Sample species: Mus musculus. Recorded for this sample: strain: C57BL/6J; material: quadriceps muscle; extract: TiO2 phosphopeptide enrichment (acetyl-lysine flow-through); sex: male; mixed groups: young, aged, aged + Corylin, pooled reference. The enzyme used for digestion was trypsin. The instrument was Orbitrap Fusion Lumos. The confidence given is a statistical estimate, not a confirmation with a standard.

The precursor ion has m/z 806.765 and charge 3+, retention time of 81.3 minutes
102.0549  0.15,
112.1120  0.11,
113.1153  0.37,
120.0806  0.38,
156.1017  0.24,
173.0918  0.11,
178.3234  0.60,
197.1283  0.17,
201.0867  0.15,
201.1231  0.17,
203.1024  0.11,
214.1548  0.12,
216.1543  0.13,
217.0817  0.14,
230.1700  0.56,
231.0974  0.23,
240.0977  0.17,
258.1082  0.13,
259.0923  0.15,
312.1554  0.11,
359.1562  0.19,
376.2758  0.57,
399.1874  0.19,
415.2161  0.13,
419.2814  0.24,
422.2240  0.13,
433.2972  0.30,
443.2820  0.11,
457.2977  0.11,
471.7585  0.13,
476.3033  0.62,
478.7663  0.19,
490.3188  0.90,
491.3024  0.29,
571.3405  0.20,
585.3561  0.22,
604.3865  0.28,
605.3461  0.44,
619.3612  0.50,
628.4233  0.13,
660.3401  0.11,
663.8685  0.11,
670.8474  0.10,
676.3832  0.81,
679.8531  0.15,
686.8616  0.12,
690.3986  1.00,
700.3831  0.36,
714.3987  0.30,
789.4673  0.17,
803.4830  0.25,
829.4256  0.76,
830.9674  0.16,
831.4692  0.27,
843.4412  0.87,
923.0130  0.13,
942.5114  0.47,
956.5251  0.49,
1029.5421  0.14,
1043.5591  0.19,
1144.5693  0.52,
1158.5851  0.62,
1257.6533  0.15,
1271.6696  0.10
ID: (tmt)-NLQEEISDLTEQLGEGGK(tmt)
Estimated probability: 99%
Molecular formula: C97[13C]8H174N24[15N]2O38 | Share of listed intensity explained: 40% | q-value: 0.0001 | Taxon: Mus musculus | Observed mass: 2417.273 Da
Assignments: 490.3188 = y_3, 843.4412 = b_5, 676.3832 = y_5, 1158.5851 = b_8, 376.2758 = y_1, 230.1700 = whole tag, 619.3612 = y_4, 956.5251 = b_6, 433.2972 = y_2, 714.3987 = b_4, 585.3561 = b_3, 1043.5591 = b_7, 359.1562 = int(TEQ), 789.4673 = y_6, 679.8531 = y_11-NH3++, 102.0549 = imm. E, 1029.5421 = y_8-NH3, 457.2977 = b_2, 1271.6696 = b_9